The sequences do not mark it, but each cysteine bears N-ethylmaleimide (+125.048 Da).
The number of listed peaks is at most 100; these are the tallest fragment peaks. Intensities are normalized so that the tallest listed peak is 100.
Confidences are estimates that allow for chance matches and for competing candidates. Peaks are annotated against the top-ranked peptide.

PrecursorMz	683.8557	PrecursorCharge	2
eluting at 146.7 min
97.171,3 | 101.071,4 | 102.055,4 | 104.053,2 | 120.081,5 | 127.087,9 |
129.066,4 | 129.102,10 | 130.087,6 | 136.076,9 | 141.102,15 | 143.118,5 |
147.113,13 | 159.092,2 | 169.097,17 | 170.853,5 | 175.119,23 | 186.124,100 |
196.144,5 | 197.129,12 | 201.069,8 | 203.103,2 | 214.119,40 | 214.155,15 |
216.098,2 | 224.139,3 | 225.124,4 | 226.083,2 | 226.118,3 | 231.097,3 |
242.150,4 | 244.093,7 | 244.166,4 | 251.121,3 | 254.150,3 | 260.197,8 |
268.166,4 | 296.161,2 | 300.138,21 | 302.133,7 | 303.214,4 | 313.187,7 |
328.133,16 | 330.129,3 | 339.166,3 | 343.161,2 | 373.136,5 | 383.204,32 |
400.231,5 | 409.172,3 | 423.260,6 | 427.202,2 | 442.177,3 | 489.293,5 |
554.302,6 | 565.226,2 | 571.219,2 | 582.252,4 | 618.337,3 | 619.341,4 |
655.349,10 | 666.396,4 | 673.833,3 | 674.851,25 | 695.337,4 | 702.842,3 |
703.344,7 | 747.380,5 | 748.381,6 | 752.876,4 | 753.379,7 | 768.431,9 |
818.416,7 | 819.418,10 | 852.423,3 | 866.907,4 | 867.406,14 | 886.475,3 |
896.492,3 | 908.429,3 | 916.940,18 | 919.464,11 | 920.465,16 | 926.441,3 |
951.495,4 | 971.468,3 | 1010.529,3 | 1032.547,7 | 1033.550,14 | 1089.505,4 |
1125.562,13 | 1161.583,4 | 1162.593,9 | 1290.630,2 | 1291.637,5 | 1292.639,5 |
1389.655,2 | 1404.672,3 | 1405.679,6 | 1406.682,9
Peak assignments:
* 674.851 = precursor-H2O(2+)
* 214.155 = a2
* 147.113 = y1
* 1125.562 = y9
* 655.349 = y5
* 129.102 = y1-H2O
* 136.076 = immonium Y
* 768.431 = y6
* 260.197 = y2
* 554.302 = y4
* 423.260 = y3
* 130.087 = y1-NH3
* 582.252 = b5-NH3
* 225.124 = b2-NH3
* 101.071 = a1
* 1089.505 = b9-H2O
* 242.150 = b2
* 695.337 = b6-NH3
* 926.441 = b8-H2O
* 1010.529 = y8
* 896.492 = y7
* 339.166 = b3-H2O
* 224.139 = b2-H2O
* 343.161 = int. IDN
* 104.053 = immonium M
Candidates: {"QIDNQLTMYLK": 0.99}
PTMs: none; Calculated monoisotopic mass: 1365.6962 Da; Error: +0.4 ppm; Share of listed intensity explained: 22%; Bonds covered: 9 of 10; From protein: Dynein heavy chain, cytoplasmic (Dhc64C, P37276); Protein positions: 647-657; Taxon: Drosophila melanogaster; Neutral mass: 1365.697 Da

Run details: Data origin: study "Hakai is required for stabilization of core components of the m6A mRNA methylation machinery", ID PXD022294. The sample under study is from Drosophila melanogaster. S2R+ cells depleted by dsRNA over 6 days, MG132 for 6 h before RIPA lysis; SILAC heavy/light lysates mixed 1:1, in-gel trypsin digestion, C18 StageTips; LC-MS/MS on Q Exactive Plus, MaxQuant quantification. Experimental condition: strain: S2R+; material: cells; genotype: control knockdown (lacZ dsRNA). enzyme=trypsin. Precursors were fragmented using HCD; instrument: Q Exactive Plus.